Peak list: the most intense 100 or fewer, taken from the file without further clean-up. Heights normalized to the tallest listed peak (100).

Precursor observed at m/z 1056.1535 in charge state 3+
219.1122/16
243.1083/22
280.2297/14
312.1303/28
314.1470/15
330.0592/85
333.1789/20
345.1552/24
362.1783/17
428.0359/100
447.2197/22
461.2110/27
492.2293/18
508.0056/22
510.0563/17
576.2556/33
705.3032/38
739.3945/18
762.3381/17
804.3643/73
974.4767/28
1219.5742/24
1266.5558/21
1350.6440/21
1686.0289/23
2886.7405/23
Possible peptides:
1. AFGGGADFVMLGGMLAGHEESGGTIVEENGEK (prob. 90%)
Calculated monoisotopic mass: 3165.4383 Da
Explained intensity: 36%
Cleavages seen: 8 of 31
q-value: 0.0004
Precursor neutral mass: 3165.439 Da
Fragment matches:
b2: 219.1122
int(GGGA): 243.1083
y3: 333.1789
y4: 447.2197
b6: 461.2110
y5: 576.2556
y6: 705.3032
y7: 804.3643
y12: 1219.5742

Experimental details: Enzymatic digestion was performed using trypsin.